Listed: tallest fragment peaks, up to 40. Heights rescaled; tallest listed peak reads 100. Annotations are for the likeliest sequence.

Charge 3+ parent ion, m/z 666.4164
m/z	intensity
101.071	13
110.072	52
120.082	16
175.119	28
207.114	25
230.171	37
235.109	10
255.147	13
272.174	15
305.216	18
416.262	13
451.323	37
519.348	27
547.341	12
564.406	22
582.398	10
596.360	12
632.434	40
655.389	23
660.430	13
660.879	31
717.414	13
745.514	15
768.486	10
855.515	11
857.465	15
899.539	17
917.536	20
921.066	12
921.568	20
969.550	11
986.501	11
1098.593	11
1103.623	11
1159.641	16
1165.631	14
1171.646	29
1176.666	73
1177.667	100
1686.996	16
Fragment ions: 101.071 -> Imm-Q; 305.216 -> whole tag; 451.323 -> y1; 564.406 -> y2; 596.360 -> b4²⁺; 660.879 -> b5²⁺
Plausible peptides:
#1 (tmtpro)-K(tmtpro)YYQELLK(tmtpro): fairly high, 90%
Modifications: a TMTpro tag on the N-terminus, a TMTpro tag on K1 and a TMTpro tag on K8 | Bonds covered: 4 of 7 | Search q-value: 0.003 | Protein match: Dystonin (Dst, Q91ZU6) | Taxon: Mus musculus | Observed mass: 1996.227 Da

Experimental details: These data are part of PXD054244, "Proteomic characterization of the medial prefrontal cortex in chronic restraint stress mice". The analysed material came from Mus musculus. The sample: material: medial prefrontal cortex. The enzyme used for digestion was trypsin. MS instrument: Orbitrap Fusion Lumos.